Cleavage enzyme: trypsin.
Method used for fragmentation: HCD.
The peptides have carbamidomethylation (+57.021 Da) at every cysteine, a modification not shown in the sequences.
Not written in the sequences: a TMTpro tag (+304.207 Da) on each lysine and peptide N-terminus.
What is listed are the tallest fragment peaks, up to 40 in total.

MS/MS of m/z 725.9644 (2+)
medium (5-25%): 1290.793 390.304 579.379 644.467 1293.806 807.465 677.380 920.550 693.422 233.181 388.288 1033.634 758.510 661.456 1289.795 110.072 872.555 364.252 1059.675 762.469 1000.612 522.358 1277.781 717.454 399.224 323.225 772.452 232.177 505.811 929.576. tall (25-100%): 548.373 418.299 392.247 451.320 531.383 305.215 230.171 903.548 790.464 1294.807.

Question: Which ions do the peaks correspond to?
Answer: {"305.215": "cleaved tag", "390.304": "a(1)", "418.299": "b(1)", "451.320": "y(1)", "522.358": "y(2)", "531.383": "b(2)", "579.379": "y(3)", "644.467": "b(3)", "693.422": "y(4)", "717.454": "parent-NH3^2+", "758.510": "b(4)", "807.465": "y(5)", "872.555": "b(5)", "920.550": "y(6)", "929.576": "b(6)", "1000.612": "b(7)", "1033.634": "y(7)"}

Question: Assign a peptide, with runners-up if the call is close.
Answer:
#1 LLLNNGAK (confident, 99%)
Another precursor seems to contribute: SPSTLLPK [z=2] - y(2) 548.373, y(3) 661.456, b(4) 677.380, b(5) 790.464, b(6) 903.548, y(7) 1059.675